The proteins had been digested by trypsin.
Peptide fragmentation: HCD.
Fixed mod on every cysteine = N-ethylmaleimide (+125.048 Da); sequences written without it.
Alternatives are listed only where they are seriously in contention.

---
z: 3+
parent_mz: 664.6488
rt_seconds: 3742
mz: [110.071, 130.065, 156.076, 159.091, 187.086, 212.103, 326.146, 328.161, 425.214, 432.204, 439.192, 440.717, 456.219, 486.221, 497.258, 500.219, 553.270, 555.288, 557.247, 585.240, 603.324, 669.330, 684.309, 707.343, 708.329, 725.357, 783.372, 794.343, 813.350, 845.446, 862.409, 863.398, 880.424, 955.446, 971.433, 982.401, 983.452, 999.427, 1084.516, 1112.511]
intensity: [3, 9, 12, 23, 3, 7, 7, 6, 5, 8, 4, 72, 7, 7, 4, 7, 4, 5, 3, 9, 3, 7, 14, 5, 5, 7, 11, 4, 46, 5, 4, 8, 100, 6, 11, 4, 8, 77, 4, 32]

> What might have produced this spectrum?
NADHFVEWIPNNVQTAH, probability 0.99

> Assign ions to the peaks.
H immonium 110.07; y1+ 156.08; W immonium 159.09; int. PN 212.10; int. PNN 326.15; y3+ 328.16; int. PNNV 425.21; y8-NH3++ 432.20; y4-NH3+ 439.19; y8++ 440.72; y4+ 456.22; y9++ 497.26; b8++ 500.22; int. PNNVQ 553.27; y5+ 555.29; a5+ 557.25; b5+ 585.24; y6+ 669.33; b6+ 684.31; y7+ 783.37; b7+ 813.35; y8-H2O+ 862.41; y8-NH3+ 863.40; y8+ 880.42; a8+ 971.43; b8-NH3+ 982.40; b8+ 999.43; a9+ 1084.52; b9+ 1112.51

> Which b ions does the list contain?
b5, b6, b7, b8 and b9.

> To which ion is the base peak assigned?
Ion y8+ is the peak at m/z 880.424: the last 8 residues (PNNVQTAH), charge 1+.